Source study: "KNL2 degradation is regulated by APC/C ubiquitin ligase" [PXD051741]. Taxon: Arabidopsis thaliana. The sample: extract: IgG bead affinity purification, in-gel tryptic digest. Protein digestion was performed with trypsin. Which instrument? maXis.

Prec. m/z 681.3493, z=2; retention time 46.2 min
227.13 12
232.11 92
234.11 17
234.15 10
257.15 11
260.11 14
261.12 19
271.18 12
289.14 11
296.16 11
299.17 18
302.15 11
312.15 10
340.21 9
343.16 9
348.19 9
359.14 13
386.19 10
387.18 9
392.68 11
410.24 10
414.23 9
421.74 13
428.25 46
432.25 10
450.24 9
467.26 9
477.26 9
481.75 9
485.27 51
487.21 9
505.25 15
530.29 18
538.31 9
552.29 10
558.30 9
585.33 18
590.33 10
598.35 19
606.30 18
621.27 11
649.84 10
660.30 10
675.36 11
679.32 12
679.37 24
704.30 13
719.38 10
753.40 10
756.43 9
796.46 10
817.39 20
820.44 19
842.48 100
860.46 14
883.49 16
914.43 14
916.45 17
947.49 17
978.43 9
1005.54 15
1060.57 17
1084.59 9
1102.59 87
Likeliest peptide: C[Carbamidomethyl]VPYPFIGPPSK
Estimated probability: 99%
Mods: carbamidomethylation on C1
Mass error: -0.7 ppm
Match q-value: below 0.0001
Order not shown by the fragments: C1-V2, P5-F6, S11-K12
Matched peaks:
- y2, 234.15
- y4, 428.25
- y5, 485.27
- y6, 598.35
- y8, 842.48
- y8++, 421.74
- y9, 1005.54
- y10, 1102.59
- b2, 260.11
- y4-H2O, 410.24
- y5-H2O, 467.26
- y10-H2O, 1084.59
- a2, 232.11
- int(PY), 261.12
- int(PYPF), 505.25
Probable second peptide in the scan: ANILSPIQLM[Oxidation]DK (2+, m/z 679.87): b3 299.17, y7 860.46, y8 947.49, y9 1060.57